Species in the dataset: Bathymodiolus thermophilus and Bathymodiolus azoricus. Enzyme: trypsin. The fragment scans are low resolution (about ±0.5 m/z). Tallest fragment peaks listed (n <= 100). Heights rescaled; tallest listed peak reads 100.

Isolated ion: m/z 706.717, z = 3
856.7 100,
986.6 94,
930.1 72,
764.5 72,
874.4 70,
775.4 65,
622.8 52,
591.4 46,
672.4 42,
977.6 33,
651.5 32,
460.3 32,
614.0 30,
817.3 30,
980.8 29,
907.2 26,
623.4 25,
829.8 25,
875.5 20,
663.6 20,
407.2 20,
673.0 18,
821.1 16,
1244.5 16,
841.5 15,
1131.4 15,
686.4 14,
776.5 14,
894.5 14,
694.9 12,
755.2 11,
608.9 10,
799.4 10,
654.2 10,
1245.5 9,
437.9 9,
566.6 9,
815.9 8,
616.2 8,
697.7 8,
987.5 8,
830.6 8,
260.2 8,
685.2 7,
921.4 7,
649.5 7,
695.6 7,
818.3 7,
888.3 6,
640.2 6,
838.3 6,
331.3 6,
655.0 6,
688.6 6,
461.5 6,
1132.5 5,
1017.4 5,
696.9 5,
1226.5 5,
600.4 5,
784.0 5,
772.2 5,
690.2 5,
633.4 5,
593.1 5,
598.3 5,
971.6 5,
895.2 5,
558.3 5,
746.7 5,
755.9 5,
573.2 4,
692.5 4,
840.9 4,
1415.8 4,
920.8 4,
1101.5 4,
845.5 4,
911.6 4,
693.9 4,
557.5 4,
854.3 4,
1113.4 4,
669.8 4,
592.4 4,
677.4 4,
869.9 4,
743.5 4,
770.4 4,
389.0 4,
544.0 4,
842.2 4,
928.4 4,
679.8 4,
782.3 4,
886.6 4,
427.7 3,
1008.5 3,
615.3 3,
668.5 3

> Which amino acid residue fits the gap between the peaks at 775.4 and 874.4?
Observed difference: 99.0. Matching residue: valine (V). Residue mass: 99.1.

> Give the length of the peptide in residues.
Peptide length = 20 residues.

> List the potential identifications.
ASFTPEALAENIVALMEALK (90%)

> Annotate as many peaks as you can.
mz,ion
856.7,y16++
986.6,b19++
930.1,b18++
764.5,b15++
874.4,y8
775.4,y7
622.8,b12++
591.4,y5
672.4,b13++
977.6,b19-H2O++
651.5,y12++
460.3,y4
614.0,b12-H2O++
817.3,b8
980.8,y18++
907.2,y17++
829.8,b16++
875.5,y8 isotope
663.6,b13-H2O++
407.2,b4
821.1,b16-H2O++
1244.5,b12
1131.4,b11
686.4,y6-H2O or b7-H2O
776.5,y7 isotope
894.5,b17++
1245.5,b12 isotope
437.9,y8++
566.6,b11++
260.2,y2
818.3,b8 isotope
888.3,b9
331.3,y3
461.5,y4 isotope
1132.5,b11 isotope
1017.4,b10
633.4,b6
1101.5,y10
592.4,y5 isotope
743.5,y14++
615.3,b6-H2O

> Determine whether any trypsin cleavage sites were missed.
Missed sites: 0.